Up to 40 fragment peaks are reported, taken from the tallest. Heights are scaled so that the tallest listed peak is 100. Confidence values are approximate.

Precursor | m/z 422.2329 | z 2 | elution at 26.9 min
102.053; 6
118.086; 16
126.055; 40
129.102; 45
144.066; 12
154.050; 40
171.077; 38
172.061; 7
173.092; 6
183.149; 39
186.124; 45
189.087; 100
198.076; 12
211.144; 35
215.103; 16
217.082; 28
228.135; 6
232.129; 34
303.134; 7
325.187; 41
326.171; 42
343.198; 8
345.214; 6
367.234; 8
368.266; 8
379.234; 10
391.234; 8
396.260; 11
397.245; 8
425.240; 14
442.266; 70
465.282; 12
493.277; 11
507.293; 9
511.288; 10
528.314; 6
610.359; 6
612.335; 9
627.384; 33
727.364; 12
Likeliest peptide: SEGKPLNV [99%]
Modified residues: none | Calculated mass: 842.4498 Da | Precursor error: +1.7 ppm | Explained intensity: 44% | Bonds covered: 5 of 7 | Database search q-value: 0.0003 | Source protein: 26S proteasome non-ATPase regulatory subunit 9 (PSMD9, O00233) | Protein positions: 183-190 | Organism: Homo sapiens | Neutral mass: 842.451 Da | Residues the ladder does not order: S1-E2, G3-K4
Fragment assignments:
- 118.09: y1
- 189.09: a2
- 215.10: y2-NH3
- 217.08: b2
- 232.13: y2
- 325.19: int. PLN
- 345.21: y3
- 396.26: int. GKPL
- 425.24: y4-NH3
- 442.27: y4
- 610.36: y6-NH3
- 612.34: b6
- 627.38: y6

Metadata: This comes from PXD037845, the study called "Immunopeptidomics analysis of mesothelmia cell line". Organism: Homo sapiens. No digest: the peptides were measured without adding a protease. Acquired on Orbitrap Fusion.